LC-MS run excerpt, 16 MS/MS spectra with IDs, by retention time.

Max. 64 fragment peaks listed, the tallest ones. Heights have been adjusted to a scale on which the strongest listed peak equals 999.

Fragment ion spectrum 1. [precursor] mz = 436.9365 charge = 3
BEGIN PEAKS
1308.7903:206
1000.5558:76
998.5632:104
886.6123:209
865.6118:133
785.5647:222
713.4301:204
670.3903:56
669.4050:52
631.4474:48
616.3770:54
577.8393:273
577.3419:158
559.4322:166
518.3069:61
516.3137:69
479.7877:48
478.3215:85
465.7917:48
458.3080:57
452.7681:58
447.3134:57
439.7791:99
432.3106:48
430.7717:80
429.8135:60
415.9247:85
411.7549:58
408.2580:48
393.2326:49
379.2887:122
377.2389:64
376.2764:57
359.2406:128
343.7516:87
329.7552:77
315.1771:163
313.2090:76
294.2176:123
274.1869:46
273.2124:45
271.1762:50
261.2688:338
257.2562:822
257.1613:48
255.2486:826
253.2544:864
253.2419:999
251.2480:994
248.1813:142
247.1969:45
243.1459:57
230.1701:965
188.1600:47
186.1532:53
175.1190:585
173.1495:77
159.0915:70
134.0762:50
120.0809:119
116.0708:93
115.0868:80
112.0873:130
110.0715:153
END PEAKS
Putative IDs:
1. [+229.1629]-K[+229.1629]VVTC[+45.9877]VR (highly likely)
From protein: formate--tetrahydrofolate ligase (KIW84_066450, A0A9D4WI23)
Species: Pisum sativum
Annotation: 175.12 (y1), 274.19 (y2), 294.22 (b1²⁺), 343.75 (b2²⁺), 785.56 (b3), 886.61 (b4), 518.31 (b5²⁺), 257.16 (y2-NH3), 559.43 (a1), 1308.79 (precursor), 112.09 (immonium R-NH3), 230.17 (intact tag)

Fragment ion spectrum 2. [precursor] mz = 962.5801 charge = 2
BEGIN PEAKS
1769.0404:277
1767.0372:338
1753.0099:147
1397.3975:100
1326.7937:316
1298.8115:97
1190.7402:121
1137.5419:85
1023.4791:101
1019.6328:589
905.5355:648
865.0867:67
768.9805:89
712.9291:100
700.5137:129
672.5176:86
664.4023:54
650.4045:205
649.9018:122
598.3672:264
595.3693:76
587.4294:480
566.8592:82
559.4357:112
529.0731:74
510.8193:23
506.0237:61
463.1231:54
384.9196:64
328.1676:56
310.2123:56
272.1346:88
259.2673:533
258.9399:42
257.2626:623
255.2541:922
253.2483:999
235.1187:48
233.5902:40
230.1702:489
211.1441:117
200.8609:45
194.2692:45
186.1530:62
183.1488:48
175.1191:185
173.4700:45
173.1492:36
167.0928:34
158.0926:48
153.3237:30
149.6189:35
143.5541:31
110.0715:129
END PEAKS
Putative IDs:
1. (tmt)-K(tmt)GLFDLGHPLVNR (highly likely)
2. (tmt)-K(tmt)LGFDLGHPLVNR (less likely)
The peaks leave doubt about the order of one residue pair.
Mods: a TMT 6/10/11-plex tag on the N-terminus and a TMT 6/10/11-plex tag on K1
Monoisotopic mass: 1923.1460 Da
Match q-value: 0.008
Annotation, assuming the first: 175.12 (y1), 598.37 (y5), 905.54 (y8), 587.43 (b1), 1019.63 (b5), 566.86 (b6²⁺), 595.37 (b7²⁺), 1326.79 (b8), 768.98 (b10²⁺), 158.09 (y1-NH3), 272.13 (y2-NH3), 559.44 (a1), 310.21 (int(PLV)), 110.07 (immonium H), 230.17 (intact tag)

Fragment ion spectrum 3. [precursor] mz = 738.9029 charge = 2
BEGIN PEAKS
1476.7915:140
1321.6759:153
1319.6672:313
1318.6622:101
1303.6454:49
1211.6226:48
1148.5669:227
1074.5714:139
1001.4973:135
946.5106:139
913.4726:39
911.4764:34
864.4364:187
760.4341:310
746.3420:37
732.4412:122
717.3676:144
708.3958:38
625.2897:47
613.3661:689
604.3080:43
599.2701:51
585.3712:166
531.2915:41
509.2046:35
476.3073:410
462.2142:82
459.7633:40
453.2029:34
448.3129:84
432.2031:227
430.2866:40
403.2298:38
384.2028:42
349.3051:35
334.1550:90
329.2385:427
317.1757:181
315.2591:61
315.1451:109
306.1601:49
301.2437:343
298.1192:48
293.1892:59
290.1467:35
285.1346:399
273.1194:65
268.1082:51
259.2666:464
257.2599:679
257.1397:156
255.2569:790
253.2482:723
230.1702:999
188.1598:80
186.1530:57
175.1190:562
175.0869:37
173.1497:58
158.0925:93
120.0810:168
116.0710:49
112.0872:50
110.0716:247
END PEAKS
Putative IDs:
1. (tmt)-VFHFWQIDR (almost certain)
Mods: a TMT 6/10/11-plex tag on the N-terminus
Monoisotopic mass: 1475.7877 Da
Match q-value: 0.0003
From protein: Oil body-associated protein 1A (KIW84_052913, A0A9D4WRN6)
Species: Pisum sativum
Annotation: 175.12 (y1), 290.15 (y2), 403.23 (y3), 531.29 (y4), 717.37 (y5), 864.44 (y6), 1001.50 (y7), 1148.57 (y8), 329.24 (b1), 476.31 (b2), 613.37 (b3), 760.43 (b4), 946.51 (b5), 1074.57 (b6), 158.09 (y1-NH3), 273.12 (y2-NH3), 257.14 (y4-H2O²⁺), 301.24 (a1), 448.31 (a2), 585.37 (a3), 732.44 (a4), 1476.79 (precursor), 285.13 (int(FH)), 306.16 (int(FW-CO)), 315.15 (int(WQ)), 334.16 (int(FW)), 432.20 (int(FHF)), 462.21 (int(FWQ)), 599.27 (int(HFWQ)), 110.07 (immonium H), 112.09 (immonium R-NH3), 120.08 (immonium F), 230.17 (intact tag)

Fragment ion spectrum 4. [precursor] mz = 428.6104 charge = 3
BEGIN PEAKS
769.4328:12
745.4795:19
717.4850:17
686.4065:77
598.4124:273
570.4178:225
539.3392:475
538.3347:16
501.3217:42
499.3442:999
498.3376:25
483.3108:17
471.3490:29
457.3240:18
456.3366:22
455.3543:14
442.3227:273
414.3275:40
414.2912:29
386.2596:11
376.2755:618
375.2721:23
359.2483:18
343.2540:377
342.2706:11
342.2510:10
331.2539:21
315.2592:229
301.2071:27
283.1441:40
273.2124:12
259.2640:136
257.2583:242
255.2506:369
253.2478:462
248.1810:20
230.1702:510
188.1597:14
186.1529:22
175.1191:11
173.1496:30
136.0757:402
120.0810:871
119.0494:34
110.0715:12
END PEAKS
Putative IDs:
1. (tmt)-IVGVFYK(tmt) (almost certain)
Mods: a TMT 6/10/11-plex tag on the N-terminus and a TMT 6/10/11-plex tag on K7
Monoisotopic mass: 1282.8055 Da
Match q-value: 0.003
Annotation: 376.28 (y1), 539.34 (y2), 686.41 (y3), 343.25 (b1), 442.32 (b2), 499.34 (b3), 598.41 (b4), 745.48 (b5), 359.25 (y1-NH3), 315.26 (a1), 414.33 (a2), 471.35 (a3), 570.42 (a4), 717.49 (a5), 120.08 (immonium F), 136.08 (immonium Y), 230.17 (intact tag)

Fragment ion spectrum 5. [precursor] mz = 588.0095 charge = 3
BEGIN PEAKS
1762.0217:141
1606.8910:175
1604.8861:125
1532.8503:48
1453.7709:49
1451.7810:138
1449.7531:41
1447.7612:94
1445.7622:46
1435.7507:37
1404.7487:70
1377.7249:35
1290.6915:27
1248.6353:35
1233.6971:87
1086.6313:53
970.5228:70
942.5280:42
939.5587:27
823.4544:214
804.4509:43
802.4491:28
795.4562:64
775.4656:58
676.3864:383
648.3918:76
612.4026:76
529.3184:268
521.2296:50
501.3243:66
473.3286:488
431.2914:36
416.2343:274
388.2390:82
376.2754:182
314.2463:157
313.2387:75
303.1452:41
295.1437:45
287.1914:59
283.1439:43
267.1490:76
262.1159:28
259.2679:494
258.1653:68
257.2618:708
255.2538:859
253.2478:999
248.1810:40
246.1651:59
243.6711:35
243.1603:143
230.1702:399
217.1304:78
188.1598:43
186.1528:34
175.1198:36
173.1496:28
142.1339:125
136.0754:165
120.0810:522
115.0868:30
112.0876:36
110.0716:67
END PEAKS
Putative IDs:
1. (tmt)-GEIFFFYRPK(tmt) (almost certain)
Mods: a TMT 6/10/11-plex tag on the N-terminus and a TMT 6/10/11-plex tag on K10
Monoisotopic mass: 1761.0020 Da
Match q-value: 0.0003
From protein: Uncharacterized protein (KIW84_058437, A0A9D4X7D9)
Species: Pisum sativum
Annotation: 376.28 (y1), 473.33 (y2), 939.56 (y5), 1086.63 (y6), 1233.70 (y7), 287.19 (b1), 416.23 (b2), 529.32 (b3), 676.39 (b4), 823.45 (b5), 970.52 (b6), 612.40 (y3-NH3), 775.47 (y4-NH3), 388.24 (a2), 501.32 (a3), 648.39 (a4), 795.46 (a5), 942.53 (a6), 112.09 (immonium R-NH3), 120.08 (immonium F), 136.08 (immonium Y), 230.17 (intact tag)

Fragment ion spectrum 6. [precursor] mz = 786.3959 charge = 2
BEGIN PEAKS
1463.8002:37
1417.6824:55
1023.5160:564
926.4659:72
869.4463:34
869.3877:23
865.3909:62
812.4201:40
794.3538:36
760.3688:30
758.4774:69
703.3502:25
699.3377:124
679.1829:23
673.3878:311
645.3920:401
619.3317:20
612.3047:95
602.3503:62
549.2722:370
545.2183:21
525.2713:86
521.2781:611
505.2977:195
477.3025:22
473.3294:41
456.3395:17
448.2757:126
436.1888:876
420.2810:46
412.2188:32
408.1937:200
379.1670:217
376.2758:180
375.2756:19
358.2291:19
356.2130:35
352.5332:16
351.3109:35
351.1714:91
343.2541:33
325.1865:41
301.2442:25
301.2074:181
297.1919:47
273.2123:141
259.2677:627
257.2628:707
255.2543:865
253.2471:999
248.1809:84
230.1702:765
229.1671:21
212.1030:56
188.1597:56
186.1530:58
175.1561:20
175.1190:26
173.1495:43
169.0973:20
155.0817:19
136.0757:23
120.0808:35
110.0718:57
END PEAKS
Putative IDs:
1. [+229.1629]-C[+45.9877]GIPGGLSSC[+45.9877]K[+229.1629] (highly likely)
From protein: Bifunctional inhibitor/plant lipid transfer protein/seed storage helical domain-containing protein (KIW84_042148, A0A9D4XEJ9)
Species: Pisum sativum
Annotation: 376.28 (y1), 525.27 (y2), 612.30 (y3), 699.34 (y4), 812.42 (y5), 869.45 (y6), 926.47 (y7), 1023.52 (y8), 379.17 (b1), 436.19 (b2), 549.27 (b3), 703.35 (b5), 760.37 (b6), 351.17 (a1), 408.19 (a2), 521.28 (a3), 212.10 (int(PGG)), 325.19 (int(GIPG)), 412.22 (int(PGGLS)), 230.17 (intact tag)

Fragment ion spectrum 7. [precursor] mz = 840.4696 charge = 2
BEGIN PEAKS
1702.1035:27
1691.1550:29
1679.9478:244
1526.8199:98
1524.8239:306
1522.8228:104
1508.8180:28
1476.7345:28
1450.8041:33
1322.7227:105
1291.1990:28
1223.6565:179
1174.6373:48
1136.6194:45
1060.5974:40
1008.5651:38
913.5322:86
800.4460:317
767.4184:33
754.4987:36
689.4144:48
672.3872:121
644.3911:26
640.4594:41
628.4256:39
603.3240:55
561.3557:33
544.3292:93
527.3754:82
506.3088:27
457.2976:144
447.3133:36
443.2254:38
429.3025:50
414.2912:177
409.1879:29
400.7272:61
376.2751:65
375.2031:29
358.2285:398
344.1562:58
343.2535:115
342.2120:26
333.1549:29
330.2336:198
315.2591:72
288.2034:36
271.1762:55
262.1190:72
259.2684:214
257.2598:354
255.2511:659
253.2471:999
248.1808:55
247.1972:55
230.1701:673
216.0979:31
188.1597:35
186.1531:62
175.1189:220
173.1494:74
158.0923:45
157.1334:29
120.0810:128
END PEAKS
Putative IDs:
1. (tmt)-QVSQQIFNFAIR (highly likely)
Mods: a TMT 6/10/11-plex tag on the N-terminus
Monoisotopic mass: 1678.9358 Da
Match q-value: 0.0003
From protein: Transmembrane protein (KIW84_072066, A0A9D4VL80)
Species: Pisum sativum
Annotation: 175.12 (y1), 288.20 (y2), 506.31 (y4), 767.42 (y6), 1008.57 (y8), 1136.62 (y9), 1223.66 (y10), 1322.72 (y11), 358.23 (b1), 457.30 (b2), 544.33 (b3), 672.39 (b4), 800.45 (b5), 913.53 (b6), 1060.60 (b7), 1174.64 (b8), 158.09 (y1-NH3), 271.18 (y2-NH3), 342.21 (y3-NH3), 603.32 (y5-NH3), 330.23 (a1), 429.30 (a2), 644.39 (a4), 1679.95 (precursor), 333.15 (int(NFA)), 344.16 (int(SQQ)), 375.20 (int(IFN)), 409.19 (int(FNF)), 443.23 (int(VSQQ)), 120.08 (immonium F), 230.17 (intact tag)

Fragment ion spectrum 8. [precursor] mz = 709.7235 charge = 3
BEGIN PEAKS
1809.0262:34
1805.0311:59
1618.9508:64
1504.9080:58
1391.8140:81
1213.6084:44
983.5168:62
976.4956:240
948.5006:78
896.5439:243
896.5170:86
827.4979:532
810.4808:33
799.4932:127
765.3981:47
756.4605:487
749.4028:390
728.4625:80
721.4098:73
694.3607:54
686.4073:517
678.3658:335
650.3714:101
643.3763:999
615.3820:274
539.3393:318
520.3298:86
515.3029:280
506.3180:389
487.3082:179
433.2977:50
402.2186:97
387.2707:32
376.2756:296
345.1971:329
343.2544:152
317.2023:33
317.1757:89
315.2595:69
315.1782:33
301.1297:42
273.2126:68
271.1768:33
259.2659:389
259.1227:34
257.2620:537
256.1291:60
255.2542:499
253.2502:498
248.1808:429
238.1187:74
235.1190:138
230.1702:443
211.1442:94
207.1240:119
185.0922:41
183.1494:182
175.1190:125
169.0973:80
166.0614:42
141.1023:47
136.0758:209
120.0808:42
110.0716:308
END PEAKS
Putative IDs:
1. [+229.1629]-IYHLAC[+45.9877]PASPIFYK[+229.1629] (highly likely)
Annotation: 376.28 (y1), 539.34 (y2), 686.41 (y3), 799.49 (y4), 896.54 (y5), 343.25 (b1), 506.32 (b2), 643.38 (b3), 756.46 (b4), 827.50 (b5), 976.50 (b6), 1213.61 (b9-H2O), 315.26 (a1), 615.38 (a3), 728.46 (a4), 948.50 (a6), 141.10 (int(PA-CO)), 169.10 (int(PA)), 183.15 (int(PI-CO)), 185.09 (int(SP)), 211.14 (int(PI)), 238.12 (int(PAS-H2O)), 256.13 (int(PAS)), 301.13 (int(YH)), 110.07 (immonium H), 120.08 (immonium F), 136.08 (immonium Y), 230.17 (intact tag)

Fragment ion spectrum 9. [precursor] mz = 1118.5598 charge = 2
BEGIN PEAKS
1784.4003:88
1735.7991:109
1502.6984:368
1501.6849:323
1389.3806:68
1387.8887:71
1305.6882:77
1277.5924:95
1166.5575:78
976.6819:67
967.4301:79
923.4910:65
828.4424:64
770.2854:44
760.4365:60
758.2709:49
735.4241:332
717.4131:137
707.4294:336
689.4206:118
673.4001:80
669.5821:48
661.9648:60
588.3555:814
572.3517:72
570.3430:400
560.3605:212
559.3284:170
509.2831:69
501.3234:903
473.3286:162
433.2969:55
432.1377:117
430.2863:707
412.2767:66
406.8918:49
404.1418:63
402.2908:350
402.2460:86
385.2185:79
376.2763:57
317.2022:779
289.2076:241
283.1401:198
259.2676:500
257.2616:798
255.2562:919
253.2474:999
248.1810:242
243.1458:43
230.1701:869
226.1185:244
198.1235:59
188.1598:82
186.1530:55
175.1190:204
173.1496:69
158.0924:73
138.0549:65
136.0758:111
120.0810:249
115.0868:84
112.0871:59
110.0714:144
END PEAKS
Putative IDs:
1. [+229.1629]-SLASFPQGC[+45.9877]FYSTAVGGLR (highly likely)
From protein: DUF3700 domain-containing protein (KIW84_014940, A0A9D5BPE0)
Species: Pisum sativum
Annotation: 175.12 (y1), 402.25 (y4), 572.35 (y6), 673.40 (y7), 760.44 (y8), 923.49 (y9), 1501.68 (y14), 317.20 (b1), 430.29 (b2), 501.32 (b3), 588.36 (b4), 735.42 (b5), 1166.56 (b9), 1735.80 (b14), 158.09 (y1-NH3), 385.22 (y4-NH3), 412.28 (b2-H2O), 570.34 (b4-H2O), 717.41 (b5-H2O), 289.21 (a1), 402.29 (a2), 473.33 (a3), 560.36 (a4), 707.43 (a5), 198.12 (int(PQ-CO)), 226.12 (int(PQ)), 283.14 (int(PQG)), 432.14 (int(PQGC[+45.9877])), 112.09 (immonium R-NH3), 120.08 (immonium F), 136.08 (immonium Y), 230.17 (intact tag), 1502.70 (y14 iso1)

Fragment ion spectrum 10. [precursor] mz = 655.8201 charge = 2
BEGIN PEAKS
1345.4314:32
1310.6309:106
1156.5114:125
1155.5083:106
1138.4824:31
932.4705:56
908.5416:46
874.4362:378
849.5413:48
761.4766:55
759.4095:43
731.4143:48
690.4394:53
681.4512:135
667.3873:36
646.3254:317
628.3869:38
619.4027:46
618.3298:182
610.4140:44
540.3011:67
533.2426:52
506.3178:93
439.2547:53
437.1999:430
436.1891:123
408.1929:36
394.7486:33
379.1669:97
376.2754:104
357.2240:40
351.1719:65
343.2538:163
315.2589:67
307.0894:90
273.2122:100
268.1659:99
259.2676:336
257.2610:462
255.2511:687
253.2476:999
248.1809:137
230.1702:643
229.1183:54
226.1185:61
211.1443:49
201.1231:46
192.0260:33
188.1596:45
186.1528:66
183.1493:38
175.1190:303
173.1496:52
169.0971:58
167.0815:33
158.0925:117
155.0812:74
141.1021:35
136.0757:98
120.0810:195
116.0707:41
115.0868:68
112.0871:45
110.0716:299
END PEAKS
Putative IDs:
1. [+229.1629]-C[+45.9877]GPLIDLC[+45.9877]R (highly likely)
From protein: threonine--tRNA ligase (KIW84_023212, A0A9D5B665)
Species: Pisum sativum
Annotation: 175.12 (y1), 437.20 (y3), 932.47 (y8), 379.17 (b1), 436.19 (b2), 533.24 (b3), 646.33 (b4), 759.41 (b5), 874.44 (b6), 158.09 (y1-NH3), 307.09 (y2-NH3), 351.17 (a1), 408.19 (a2), 618.33 (a4), 731.41 (a5), 1310.63 (precursor), 268.17 (int(GPL)), 439.25 (int(PLID)), 112.09 (immonium R-NH3), 230.17 (intact tag)

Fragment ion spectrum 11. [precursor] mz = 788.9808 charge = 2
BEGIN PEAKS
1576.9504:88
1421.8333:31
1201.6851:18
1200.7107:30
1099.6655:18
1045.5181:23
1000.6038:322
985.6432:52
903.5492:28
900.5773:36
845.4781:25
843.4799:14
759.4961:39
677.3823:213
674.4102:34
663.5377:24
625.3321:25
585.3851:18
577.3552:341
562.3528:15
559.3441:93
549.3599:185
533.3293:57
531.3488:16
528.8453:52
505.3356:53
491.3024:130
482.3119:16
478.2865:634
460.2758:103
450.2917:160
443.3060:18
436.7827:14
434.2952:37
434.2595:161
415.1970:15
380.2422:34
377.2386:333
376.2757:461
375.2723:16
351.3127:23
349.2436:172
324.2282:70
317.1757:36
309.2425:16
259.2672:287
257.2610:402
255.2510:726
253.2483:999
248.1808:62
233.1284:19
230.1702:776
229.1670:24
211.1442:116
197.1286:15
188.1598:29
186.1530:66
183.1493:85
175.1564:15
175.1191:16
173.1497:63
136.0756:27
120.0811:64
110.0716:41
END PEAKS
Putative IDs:
1. (tmt)-FTVPILWDK(tmt) (almost certain)
Mods: a TMT 6/10/11-plex tag on the N-terminus and a TMT 6/10/11-plex tag on K9
Monoisotopic mass: 1575.9430 Da
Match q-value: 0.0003
From protein: GST C-terminal domain-containing protein (KIW84_073358, A0A9D4ZX85)
Species: Pisum sativum
Annotation: 376.28 (y1), 491.30 (y2), 677.38 (y3), 903.55 (y5), 1000.60 (y6), 1099.67 (y7), 1200.71 (y8), 377.24 (b1), 478.29 (b2), 577.36 (b3), 674.41 (b4), 900.58 (b6), 1201.69 (b8), 460.28 (b2-H2O), 559.34 (b3-H2O), 349.24 (a1), 450.29 (a2), 549.36 (a3), 1576.95 (precursor), 183.15 (int(PI-CO)), 197.13 (int(VP)), 211.14 (int(PI)), 324.23 (int(PIL)), 415.20 (int(LWD)), 625.33 (int(PILWD)), 120.08 (immonium F), 230.17 (intact tag)

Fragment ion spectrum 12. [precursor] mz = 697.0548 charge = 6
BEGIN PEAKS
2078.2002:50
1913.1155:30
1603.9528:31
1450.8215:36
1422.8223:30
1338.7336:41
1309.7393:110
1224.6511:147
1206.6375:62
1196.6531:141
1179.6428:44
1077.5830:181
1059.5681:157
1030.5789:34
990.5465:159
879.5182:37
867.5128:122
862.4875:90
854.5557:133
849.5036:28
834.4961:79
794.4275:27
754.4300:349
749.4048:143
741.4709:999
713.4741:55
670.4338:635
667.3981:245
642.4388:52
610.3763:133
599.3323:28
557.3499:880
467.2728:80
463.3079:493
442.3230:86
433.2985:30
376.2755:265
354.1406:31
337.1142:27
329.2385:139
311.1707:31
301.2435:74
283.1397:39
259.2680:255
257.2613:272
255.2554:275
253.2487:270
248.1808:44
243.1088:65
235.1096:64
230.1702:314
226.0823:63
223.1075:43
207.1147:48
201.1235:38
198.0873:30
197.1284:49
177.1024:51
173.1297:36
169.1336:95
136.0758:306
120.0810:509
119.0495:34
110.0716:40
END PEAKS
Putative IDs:
1. (tmt)-VLDLAIPVNRPGQLQSFLLSGNQNQQSYLSGFSK(tmt) (highly likely)
Mods: a TMT 6/10/11-plex tag on the N-terminus and a TMT 6/10/11-plex tag on K34
Monoisotopic mass: 4176.2737 Da
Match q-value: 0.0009
Annotation: 376.28 (y1), 463.31 (y2), 610.38 (y3), 667.40 (y4), 754.43 (y5), 867.51 (y6), 1030.58 (y7), 329.24 (b1), 442.32 (b2), 557.35 (b3), 670.43 (b4), 741.47 (b5), 854.56 (b6), 2078.20 (b17), 849.50 (y6-H2O), 1913.12 (b16-H2O), 301.24 (a1), 642.44 (a4), 713.47 (a5), 169.13 (int(PV-CO)), 173.13 (int(LS-CO)), 197.13 (int(PV)), 201.12 (int(LS)), 207.11 (int(SF-CO)), 235.11 (int(SF)), 243.11 (int(NQ)), 283.14 (int(PGQ)), 311.17 (int(PVN)), 467.27 (int(PVNR)), 120.08 (immonium F), 136.08 (immonium Y), 230.17 (intact tag)

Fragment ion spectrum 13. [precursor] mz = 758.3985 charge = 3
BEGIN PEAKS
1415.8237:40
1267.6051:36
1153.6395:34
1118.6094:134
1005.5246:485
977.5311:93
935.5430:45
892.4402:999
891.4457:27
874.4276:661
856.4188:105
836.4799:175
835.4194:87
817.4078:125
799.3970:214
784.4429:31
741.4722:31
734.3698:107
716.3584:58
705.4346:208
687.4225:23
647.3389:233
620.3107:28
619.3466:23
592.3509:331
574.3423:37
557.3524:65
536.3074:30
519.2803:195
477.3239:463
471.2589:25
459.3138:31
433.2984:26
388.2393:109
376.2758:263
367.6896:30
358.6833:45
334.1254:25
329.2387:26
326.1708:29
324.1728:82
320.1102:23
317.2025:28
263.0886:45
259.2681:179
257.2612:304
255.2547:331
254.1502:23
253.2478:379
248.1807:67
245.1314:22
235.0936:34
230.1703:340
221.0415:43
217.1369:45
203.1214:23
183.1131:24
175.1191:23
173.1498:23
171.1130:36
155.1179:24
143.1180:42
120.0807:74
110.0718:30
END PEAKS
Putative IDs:
1. [+229.1629]-SAMQSTGILC[+45.9877]AVMLDTK[+229.1629] (highly likely)
From protein: Pyruvate kinase (KIW84_011328, A0A9D4YNY4)
Species: Pisum sativum
Annotation: 376.28 (y1), 477.32 (y2), 592.35 (y3), 705.43 (y4), 836.48 (y5), 935.54 (y6), 317.20 (b1), 388.24 (b2), 519.28 (b3), 647.34 (b4), 734.37 (b5), 835.42 (b6), 892.44 (b7), 1005.52 (b8), 1118.61 (b9), 1267.61 (b10), 459.31 (y2-H2O), 574.34 (y3-H2O), 687.42 (y4-H2O), 716.36 (b5-H2O), 817.41 (b6-H2O), 874.43 (b7-H2O), 619.35 (a4), 977.53 (a8), 143.12 (int(GI-CO)), 171.11 (int(GI)), 217.14 (int(ML-CO)), 221.04 (int(C[+45.9877]A)), 235.09 (int(LC[+45.9877]-CO)), 245.13 (int(ML)), 263.09 (int(LC[+45.9877])), 320.11 (int(C[+45.9877]AV)), 334.13 (int(LC[+45.9877]A)), 230.17 (intact tag)

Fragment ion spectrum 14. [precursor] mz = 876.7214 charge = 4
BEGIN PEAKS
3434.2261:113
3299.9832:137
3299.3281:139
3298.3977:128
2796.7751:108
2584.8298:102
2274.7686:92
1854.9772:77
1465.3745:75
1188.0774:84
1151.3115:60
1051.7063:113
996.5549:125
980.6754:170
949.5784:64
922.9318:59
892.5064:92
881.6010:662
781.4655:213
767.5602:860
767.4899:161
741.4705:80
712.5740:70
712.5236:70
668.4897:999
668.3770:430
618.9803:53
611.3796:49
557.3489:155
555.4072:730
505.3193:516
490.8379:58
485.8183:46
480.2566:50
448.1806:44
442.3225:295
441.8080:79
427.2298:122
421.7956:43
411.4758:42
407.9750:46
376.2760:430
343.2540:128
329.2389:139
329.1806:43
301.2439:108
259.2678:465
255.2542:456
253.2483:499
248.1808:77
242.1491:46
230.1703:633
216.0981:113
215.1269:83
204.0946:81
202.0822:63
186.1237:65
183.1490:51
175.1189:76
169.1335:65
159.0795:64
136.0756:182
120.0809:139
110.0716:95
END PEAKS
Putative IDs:
1. [+229.1629]-VLIIVNVASQC[+45.9877]GLTNSNYTELSQLYEK[+229.1629] (highly likely)
From protein: Glutathione peroxidase (KIW84_070882, A0A9D4ZU59)
Species: Pisum sativum
Annotation: 376.28 (y1), 505.32 (y2), 668.38 (y3), 781.47 (y4), 996.55 (y6), 329.24 (b1), 442.32 (b2), 555.41 (b3), 668.49 (b4), 767.56 (b5), 881.60 (b6), 980.68 (b7), 1051.71 (b8), 301.24 (a1), 202.08 (int(NS)), 216.10 (int(SQ)), 242.15 (int(QL)), 329.18 (int(LTN)), 136.08 (immonium Y), 230.17 (intact tag)

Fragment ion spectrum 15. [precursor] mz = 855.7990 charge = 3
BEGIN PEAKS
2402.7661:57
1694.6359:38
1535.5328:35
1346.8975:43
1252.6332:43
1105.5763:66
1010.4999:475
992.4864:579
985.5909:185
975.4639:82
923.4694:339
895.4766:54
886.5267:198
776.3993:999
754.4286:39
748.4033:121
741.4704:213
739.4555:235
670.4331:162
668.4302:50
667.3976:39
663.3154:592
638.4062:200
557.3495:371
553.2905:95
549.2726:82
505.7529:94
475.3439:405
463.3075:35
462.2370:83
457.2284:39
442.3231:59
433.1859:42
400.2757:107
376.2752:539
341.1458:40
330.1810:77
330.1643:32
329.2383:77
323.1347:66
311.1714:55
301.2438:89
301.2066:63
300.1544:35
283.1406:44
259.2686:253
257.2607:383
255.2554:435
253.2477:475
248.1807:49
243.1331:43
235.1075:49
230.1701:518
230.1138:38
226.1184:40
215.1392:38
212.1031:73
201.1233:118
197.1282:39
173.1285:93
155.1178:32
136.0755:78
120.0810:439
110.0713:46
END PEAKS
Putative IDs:
1. [+229.1629]-AVC[+45.9877]NLFSLEGATVVFTYVK[+229.1629] (highly likely)
From protein: Glucose and ribitol dehydrogenase (KIW84_064039, A0A9D5A5M3)
Species: Pisum sativum
Annotation: 376.28 (y1), 475.34 (y2), 638.41 (y3), 739.46 (y4), 886.53 (y5), 985.59 (y6), 301.21 (b1), 400.28 (b2), 549.27 (b3), 663.32 (b4), 776.40 (b5), 923.47 (b6), 1010.50 (b7), 1252.63 (b9), 992.49 (b7-H2O), 1105.58 (b8-H2O), 748.40 (a5), 895.48 (a6), 173.13 (int(SL-CO)), 201.12 (int(SL)), 212.10 (int(GAT-H2O)), 215.14 (int(LE-CO)), 230.11 (int(GAT)), 235.11 (int(FS)), 243.13 (int(LE)), 300.15 (int(LEG)), 330.16 (int(SLE)), 462.24 (int(NLFS)), 120.08 (immonium F), 136.08 (immonium Y), 230.17 (intact tag)

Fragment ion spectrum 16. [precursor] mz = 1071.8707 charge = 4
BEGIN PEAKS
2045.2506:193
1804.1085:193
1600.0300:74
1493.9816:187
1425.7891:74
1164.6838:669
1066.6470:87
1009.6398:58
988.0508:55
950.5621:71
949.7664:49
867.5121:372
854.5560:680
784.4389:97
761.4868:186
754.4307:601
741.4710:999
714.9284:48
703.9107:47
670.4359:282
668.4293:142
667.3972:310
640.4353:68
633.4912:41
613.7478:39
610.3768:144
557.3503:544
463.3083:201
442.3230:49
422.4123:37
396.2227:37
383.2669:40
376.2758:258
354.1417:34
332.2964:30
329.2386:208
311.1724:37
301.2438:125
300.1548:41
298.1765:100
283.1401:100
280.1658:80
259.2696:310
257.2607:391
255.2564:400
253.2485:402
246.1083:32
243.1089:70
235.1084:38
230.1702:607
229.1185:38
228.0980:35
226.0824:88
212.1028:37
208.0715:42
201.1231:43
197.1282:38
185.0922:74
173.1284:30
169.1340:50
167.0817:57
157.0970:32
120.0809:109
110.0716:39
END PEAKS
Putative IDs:
1. (tmt)-VLDLAIPVNK(tmt)PGQLQSFLLSGTQNQPSLLSGFSK(tmt) (almost certain)
Mods: a TMT 6/10/11-plex tag on the N-terminus, a TMT 6/10/11-plex tag on K10 and a TMT 6/10/11-plex tag on K34
Monoisotopic mass: 4283.4502 Da
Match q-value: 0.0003
Annotation: 376.28 (y1), 463.31 (y2), 610.38 (y3), 667.40 (y4), 754.43 (y5), 867.51 (y6), 1164.68 (y9), 329.24 (b1), 442.32 (b2), 557.35 (b3), 670.44 (b4), 741.47 (b5), 854.56 (b6), 761.49 (b10²⁺), 1804.11 (b13), 2045.25 (b15), 1066.65 (b16²⁺), 301.24 (a1), 157.10 (int(PS-CO)), 167.08 (int(PS-H2O)), 169.13 (int(PV-CO)), 173.13 (int(LS-CO)), 185.09 (int(PS)), 197.13 (int(PV)), 201.12 (int(LS)), 228.10 (int(SGT-H2O)), 229.12 (int(LD)), 235.11 (int(SF)), 243.11 (int(QN)), 246.11 (int(SGT)), 280.17 (int(PSL-H2O)), 283.14 (int(PGQ)), 298.18 (int(PSL)), 300.15 (int(DLA)), 311.17 (int(PVN)), 396.22 (int(PGQL)), 668.43 (int(PVNK(tmt))), 120.08 (immonium F), 230.17 (intact tag)

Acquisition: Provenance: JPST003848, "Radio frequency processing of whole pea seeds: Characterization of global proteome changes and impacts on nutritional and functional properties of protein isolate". The biological source of the sample is Lathyrus oleraceus subsp. oleraceus. The sample: material: seed protein isolate. Enzyme: trypsin. The mass spectrometer was Q Exactive.